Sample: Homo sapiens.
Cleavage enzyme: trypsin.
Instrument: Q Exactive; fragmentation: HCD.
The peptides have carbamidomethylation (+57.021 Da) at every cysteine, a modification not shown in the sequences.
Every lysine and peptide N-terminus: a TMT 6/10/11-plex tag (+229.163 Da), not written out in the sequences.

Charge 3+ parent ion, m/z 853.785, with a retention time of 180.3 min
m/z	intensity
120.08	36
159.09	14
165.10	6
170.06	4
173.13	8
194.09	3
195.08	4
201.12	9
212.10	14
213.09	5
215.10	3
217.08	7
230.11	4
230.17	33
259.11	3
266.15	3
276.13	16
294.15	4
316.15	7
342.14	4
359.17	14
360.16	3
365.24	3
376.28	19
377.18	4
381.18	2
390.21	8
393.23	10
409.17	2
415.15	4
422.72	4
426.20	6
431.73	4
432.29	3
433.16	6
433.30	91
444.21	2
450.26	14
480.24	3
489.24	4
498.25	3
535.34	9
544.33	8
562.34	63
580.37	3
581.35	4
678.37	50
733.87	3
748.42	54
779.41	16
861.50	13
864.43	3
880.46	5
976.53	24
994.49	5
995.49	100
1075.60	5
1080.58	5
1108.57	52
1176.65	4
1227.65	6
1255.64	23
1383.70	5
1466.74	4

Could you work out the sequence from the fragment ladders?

Converting the precursor at m/z 853.785 (3+) to neutral mass gives 2558.333 Da.

y series, read from the C-terminus, starting from water plus a proton (19.018):
y1 376.28: +357.26 = K(+229.16)
y2 433.30: +57.02 = G
y3 562.34: +129.04 = E
y4 748.42: +186.08 = W
y5 861.50: +113.08 = L/I
y6 976.53: +115.03 = D
y7 1075.60: +99.07 = V
y8 1176.65: +101.05 = T
How far from the last y ion to MH+? 1382.69 = a stretch of undetermined residues

b ions: N-terminus first, starting mass one proton (1.007):
b1 393.23: +392.22 = Y with the terminal +229.16
b2 450.26: +57.03 = G
b4 678.37: +228.11 = a gap (could be D + L/I, or E + V, or M + P, in either order)
b5 779.41: +101.04 = T
b6 880.46: +101.05 = T
b7 995.49: +115.03 = D
b8 1108.57: +113.08 = L/I
b9 1255.64: +147.07 = F
b10 1383.70: +128.06 = Q

Result: YG<gap 228.11>TTDLFQTVDLWEGK, incomplete where a mass is shown. L is written for L/I.

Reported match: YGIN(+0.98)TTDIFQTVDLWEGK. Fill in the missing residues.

IN(+0.98) weighs 228.111, for the gap of 228.11.
Calculated mass 2558.331 Da; observed 2558.333 Da.

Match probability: 98%
Annotation: b7 = 995.49 | y2 = 433.30 | y3 = 562.34 | y4 = 748.42 | b8 = 1108.57 | b4 = 678.37 | Imm-F = 120.08 | intact tag = 230.17 | y6 = 976.53 | b9 = 1255.64 | y1 = 376.28 | b5 = 779.41 | FQ internal = 276.13 | FQT-H2O internal = 359.17 | b2 = 450.26 | Imm-W = 159.09 | QT-H2O internal = 212.10 | y5 = 861.50 | b1 = 393.23 | TV internal = 201.12 | a3 = 535.34 | y3-H2O = 544.33 | TV-CO internal = 173.13 | N(+0.98)T internal = 217.08 | TVD internal = 316.15 | a9 = 1227.65 | N(+0.98)TTD internal = 433.16 | a8 = 1080.58 | b10 = 1383.70 | b6 = 880.46 | y7 = 1075.60 | y8 = 1176.65 | b11-H2O = 1466.74 | FQT internal = 377.18 | QT internal = 230.11 | VD internal = 215.10 | a1 = 365.24 | QTVD internal = 444.21